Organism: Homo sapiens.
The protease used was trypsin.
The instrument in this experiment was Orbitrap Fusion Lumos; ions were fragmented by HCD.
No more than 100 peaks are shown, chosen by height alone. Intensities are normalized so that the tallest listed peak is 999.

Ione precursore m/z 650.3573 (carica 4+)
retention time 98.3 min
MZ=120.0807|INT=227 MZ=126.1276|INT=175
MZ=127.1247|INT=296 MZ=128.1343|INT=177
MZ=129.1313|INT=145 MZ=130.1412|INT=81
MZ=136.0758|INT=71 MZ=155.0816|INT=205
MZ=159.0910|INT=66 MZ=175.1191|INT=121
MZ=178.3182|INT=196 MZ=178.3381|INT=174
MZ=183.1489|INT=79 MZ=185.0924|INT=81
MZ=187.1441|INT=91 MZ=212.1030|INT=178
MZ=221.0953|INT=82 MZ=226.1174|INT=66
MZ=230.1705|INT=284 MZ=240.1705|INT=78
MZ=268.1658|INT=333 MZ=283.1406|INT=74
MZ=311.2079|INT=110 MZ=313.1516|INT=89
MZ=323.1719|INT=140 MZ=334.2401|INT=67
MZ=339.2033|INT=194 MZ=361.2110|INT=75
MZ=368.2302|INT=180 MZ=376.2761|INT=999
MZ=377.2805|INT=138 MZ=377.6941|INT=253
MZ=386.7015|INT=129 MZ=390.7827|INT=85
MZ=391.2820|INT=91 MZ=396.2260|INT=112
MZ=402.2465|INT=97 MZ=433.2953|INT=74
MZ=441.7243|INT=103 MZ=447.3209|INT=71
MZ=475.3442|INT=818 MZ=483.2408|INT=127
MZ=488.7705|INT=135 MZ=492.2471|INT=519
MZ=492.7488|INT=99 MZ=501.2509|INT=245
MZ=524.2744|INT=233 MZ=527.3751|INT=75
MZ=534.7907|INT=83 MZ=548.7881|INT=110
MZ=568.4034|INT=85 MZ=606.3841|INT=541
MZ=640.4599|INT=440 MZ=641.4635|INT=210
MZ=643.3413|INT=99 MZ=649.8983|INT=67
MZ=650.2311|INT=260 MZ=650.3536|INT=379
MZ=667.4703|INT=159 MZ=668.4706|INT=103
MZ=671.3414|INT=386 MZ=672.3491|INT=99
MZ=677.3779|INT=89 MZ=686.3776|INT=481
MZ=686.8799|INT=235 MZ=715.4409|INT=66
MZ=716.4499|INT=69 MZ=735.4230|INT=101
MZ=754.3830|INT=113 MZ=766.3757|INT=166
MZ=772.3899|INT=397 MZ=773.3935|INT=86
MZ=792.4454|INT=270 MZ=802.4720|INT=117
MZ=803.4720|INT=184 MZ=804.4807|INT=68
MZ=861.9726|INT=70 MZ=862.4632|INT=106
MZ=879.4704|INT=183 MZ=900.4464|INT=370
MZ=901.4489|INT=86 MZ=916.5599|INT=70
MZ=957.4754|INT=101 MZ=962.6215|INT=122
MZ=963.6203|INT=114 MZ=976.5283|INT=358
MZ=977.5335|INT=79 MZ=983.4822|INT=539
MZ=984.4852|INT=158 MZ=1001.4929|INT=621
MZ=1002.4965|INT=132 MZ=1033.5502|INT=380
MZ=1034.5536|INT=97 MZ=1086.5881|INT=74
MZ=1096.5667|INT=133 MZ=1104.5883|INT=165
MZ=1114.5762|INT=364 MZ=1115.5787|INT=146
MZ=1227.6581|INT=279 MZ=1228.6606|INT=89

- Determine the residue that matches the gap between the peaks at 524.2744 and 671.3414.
  Gap: 147.0670 | Match: phenylalanine (F) | Residue mass: 147.0684

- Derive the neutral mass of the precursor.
  That works out to 2597.400 Da: (m/z − 1.00728) × 4.

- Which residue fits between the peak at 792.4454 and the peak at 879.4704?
  Peak-to-peak difference 87.0250; matches serine (S), residue mass 87.0320.

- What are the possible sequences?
  * [TMT6plex]-MYFTQTLLPGLAGPSGEMVK[TMT6plex]: 99%

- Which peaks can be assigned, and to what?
  376.2761 (y1) | 475.3442 (y2) | 606.3841 (y3) | 735.4230 (y4) | 792.4454 (y5) | 879.4704 (y6) | 976.5283 (y7) | 488.7705 (y7^2+) | 1033.5502 (y8) | 1104.5883 (y9) | 686.3776 (y12^2+) | 361.2110 (b1) | 524.2744 (b2) | 671.3414 (b3) | 772.3899 (b4) | 900.4464 (b5) | 1001.4929 (b6) | 1114.5762 (b7) | 1227.6581 (b8) | 862.4632 (y6-17) | 1086.5881 (y9-18) | 677.3779 (y12-18^2+) | 754.3830 (b4-18) | 983.4822 (b6-18) | 1096.5667 (b7-18) | 643.3413 (a3) | 650.3536 (precursor^4+) | 155.0816 (int. PG) | 185.0924 (int. PS) | 226.1174 (int. AGP) | 268.1658 (int. LPG) | 313.1516 (int. AGPS) | 339.2033 (int. PGLA) | 396.2260 (int. PGLAG) | 120.0807 (imm(F)) | 136.0758 (imm(Y)) | 230.1705 (intact tag) | 126.1276 (reporter) | 127.1247 (reporter) | 128.1343 (reporter) | 129.1313 (reporter) | 130.1412 (reporter) | 377.2805 (y1 13C) | 672.3491 (b3 13C) | 686.8799 (y12^2+ 13C) | 773.3935 (b4 13C) | 901.4489 (b5 13C) | 977.5335 (y7 13C) | 984.4852 (b6-18 13C) | 1002.4965 (b6 13C) | 1034.5536 (y8 13C) | 1115.5787 (b7 13C) | 1228.6606 (b8 13C)

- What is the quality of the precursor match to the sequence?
  Against the calculated m/z of 650.3574, the error is -0.1 ppm.

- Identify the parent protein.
  DNA mismatch repair protein Mlh1 (MLH1, P40692), residues 342 to 361.